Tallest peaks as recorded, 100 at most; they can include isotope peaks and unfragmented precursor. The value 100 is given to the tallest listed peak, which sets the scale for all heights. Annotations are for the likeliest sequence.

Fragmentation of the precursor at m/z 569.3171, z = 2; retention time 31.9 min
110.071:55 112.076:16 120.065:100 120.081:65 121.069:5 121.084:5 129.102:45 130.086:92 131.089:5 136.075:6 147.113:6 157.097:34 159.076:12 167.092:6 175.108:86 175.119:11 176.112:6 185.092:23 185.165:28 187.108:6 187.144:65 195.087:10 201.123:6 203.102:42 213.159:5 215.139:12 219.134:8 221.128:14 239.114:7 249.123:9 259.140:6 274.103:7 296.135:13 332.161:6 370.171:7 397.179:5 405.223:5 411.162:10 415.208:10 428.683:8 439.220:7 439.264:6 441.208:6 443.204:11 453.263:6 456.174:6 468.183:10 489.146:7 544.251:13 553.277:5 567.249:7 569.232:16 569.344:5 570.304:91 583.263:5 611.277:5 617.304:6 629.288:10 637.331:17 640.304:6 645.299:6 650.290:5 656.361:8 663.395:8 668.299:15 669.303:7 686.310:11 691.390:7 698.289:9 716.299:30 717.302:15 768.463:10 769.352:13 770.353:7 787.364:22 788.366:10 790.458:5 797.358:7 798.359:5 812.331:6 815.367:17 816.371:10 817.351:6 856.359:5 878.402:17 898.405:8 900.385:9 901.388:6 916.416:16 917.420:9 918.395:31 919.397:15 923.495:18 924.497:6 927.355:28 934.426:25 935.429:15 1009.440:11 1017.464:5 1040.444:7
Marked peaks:
370.17: y3
441.21: y4
637.33: y6
923.50: y9
215.14: b2
768.46: b8
453.26: b9 2+
187.14: a2
110.07: immonium H
924.50: y9 13C
Peptide: TIGTKPVAHVD
P(correct): 30%

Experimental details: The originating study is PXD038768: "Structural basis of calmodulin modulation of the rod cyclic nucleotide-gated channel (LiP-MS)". Taxon: Bos taurus. Sample conditions: material: rod outer segment membranes. For digestion, trypsin was used. MS/MS on Orbitrap Exploris 480, fragmentation by HCD.